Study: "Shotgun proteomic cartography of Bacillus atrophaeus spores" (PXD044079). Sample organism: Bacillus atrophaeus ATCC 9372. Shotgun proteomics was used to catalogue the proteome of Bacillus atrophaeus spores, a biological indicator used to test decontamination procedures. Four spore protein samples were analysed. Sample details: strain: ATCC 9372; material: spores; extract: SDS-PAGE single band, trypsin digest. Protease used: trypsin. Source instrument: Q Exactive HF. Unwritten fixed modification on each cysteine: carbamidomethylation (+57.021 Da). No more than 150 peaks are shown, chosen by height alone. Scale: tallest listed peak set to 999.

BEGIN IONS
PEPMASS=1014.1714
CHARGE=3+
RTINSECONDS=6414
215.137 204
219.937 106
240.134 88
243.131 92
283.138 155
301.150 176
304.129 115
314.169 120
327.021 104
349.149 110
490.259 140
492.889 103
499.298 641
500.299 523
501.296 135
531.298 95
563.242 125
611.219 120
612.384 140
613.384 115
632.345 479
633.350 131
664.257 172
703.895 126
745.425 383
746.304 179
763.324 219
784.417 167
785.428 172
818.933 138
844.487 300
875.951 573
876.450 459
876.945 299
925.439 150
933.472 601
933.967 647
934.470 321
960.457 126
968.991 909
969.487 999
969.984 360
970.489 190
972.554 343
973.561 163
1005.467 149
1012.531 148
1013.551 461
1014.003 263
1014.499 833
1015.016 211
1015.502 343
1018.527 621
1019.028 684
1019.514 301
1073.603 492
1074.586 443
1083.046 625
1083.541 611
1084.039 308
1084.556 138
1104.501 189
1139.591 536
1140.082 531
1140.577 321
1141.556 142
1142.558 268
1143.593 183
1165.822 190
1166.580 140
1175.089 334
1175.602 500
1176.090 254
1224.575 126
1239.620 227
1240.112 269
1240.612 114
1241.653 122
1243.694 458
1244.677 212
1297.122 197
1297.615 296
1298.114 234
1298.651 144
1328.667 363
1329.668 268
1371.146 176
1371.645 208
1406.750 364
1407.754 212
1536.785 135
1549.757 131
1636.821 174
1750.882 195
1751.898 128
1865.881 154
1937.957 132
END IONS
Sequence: VSNFDEALEVAN(+0.98)NTEYGLTGAVITNNRK (highly likely); VSNFDEALEVANN(+0.98)TEYGLTGAVITNNRK (less likely)
PTMs: deamidation on N12
Calculated monoisotopic mass: 3039.4785 Da
Taxon: Bacillus atrophaeus
Neutral mass: 3039.492 Da
Order not shown by the fragments: V1-N3, T14-E15, G17-L18, G20-A21, N25-K28
Peak assignments (best match):
215.137 → int LT
243.131 → int LE
283.138 → b3-H2O+
301.150 → b3+
314.169 → int EAL
349.149 → int SNF
531.298 → y4+
563.242 → b5+
632.345 → y5+
633.350 → y5+ M+1
703.895 → y13++
745.425 → y6+
746.304 → b7-NH3+
763.324 → b7+
818.933 → y15++
844.487 → y7+
875.951 → y16++
876.450 → y16++ M+1
876.945 → y16++ M+2
933.472 → y17++
933.967 → y17++ M+1
934.470 → y17++ M+2
960.457 → y18-NH3++
968.991 → y18++
969.487 → y18++ M+1
969.984 → y18++ M+2
970.489 → y18++ M+3
972.554 → y9+
973.561 → y9+ M+1
1005.467 → b9+
1018.527 → y19++
1019.028 → y19++ M+1
1073.603 → y10+
1083.046 → y20++
1083.541 → y20++ M+1
1084.039 → y20++ M+2
1104.501 → b10+
1139.591 → y21++
1166.580 → y22-NH3++
1175.089 → y22++
1239.620 → y23++
1240.112 → y23++ M+1
1240.612 → y23++ M+2
1243.694 → y12+
1297.122 → y24++
1297.615 → y24++ M+1
1298.114 → y24++ M+2
1406.750 → y13+
1407.754 → y13+ M+1
1750.882 → y16+
1751.898 → y16+ M+1